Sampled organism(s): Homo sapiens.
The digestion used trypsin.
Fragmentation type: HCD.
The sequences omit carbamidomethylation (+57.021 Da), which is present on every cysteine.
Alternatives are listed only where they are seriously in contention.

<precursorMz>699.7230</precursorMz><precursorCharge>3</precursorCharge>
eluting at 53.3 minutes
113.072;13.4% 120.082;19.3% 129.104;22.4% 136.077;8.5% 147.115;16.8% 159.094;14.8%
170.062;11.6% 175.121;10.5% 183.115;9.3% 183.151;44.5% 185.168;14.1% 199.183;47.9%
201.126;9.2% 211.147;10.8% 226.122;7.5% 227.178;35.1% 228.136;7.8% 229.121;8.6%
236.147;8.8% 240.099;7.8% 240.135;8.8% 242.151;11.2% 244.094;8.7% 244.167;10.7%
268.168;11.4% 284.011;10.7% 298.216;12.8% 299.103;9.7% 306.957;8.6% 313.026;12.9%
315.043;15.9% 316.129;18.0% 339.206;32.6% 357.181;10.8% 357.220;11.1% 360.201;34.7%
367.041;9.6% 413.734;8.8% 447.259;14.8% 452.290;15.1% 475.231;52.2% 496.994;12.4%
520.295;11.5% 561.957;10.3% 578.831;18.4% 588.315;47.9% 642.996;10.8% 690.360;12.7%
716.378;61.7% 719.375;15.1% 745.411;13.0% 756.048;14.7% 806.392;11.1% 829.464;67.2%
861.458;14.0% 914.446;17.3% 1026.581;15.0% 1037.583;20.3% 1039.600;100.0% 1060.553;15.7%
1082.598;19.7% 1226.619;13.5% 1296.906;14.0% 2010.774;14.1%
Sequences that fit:
  ILGATIENSRIVLQIDNAR via the M+1 peak | 50%
  ILGATIEN[Deamidated]SRIVLQIDNAR | 40%
From protein: Keratin, type I cytoskeletal 19 (KRT19, P08727)
Protein positions: 141-159
Species: Homo sapiens
Assignments for the first candidate: 175.121 -> y1 | 199.183 -> a2 | 227.178 -> b2 | 242.151 -> internal LGA | 357.181 -> internal IEN | 360.201 -> y3 | 475.231 -> y4 | 588.315 -> y5 | 716.378 -> y6 | 829.464 -> y7 | 1037.583 -> b10-18